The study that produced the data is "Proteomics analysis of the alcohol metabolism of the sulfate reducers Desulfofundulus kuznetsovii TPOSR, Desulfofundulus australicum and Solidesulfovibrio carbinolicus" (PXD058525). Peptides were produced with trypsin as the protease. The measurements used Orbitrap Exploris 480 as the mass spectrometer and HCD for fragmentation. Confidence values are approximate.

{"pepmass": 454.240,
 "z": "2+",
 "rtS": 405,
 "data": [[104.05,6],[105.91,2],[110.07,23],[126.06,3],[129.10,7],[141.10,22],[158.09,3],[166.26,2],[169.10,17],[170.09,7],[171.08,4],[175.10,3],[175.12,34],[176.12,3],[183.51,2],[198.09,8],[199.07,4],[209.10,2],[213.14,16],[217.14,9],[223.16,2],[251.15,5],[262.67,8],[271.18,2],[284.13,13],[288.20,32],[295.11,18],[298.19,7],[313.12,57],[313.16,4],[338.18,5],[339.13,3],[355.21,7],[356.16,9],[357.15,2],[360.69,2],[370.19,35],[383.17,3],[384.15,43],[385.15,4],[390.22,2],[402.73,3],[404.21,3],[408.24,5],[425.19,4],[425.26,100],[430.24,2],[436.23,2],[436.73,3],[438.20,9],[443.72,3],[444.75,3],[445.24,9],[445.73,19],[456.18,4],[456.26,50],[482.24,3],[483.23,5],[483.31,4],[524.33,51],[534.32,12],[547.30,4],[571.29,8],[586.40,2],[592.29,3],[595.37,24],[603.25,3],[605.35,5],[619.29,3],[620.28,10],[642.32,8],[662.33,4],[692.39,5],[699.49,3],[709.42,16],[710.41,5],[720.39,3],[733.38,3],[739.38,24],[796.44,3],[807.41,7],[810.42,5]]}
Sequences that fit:
1) (-17.03)-QSNAVHLR | 90%
Mods: cyclisation to pyroglutamate on the N-terminus
Chemical formula: C38H62N14O12
Theoretical neutral mass: 906.4672 Da
Explained intensity: 58%
Cleavages seen: 7 of 7
Observed mass: 906.465 Da
Fragment matches:
110.07 immonium H
158.09 y1-NH3
171.08 a2
175.12 y1
176.12 y1 M+1
199.07 b2
223.16 internal HL-CO
251.15 internal HL
262.67 y4++
271.18 y2-NH3
288.20 y2
295.11 b3-H2O
298.19 y5++
313.12 b3
355.21 y6++
356.16 a4
384.15 b4
408.24 y3-NH3
425.26 y3
445.24 p-H2O++
445.73 p-NH3++
483.23 b5
524.33 y4
592.29 a6
595.37 y5
603.25 b6-NH3
620.28 b6
692.39 y6-NH3
709.42 y6
796.44 y7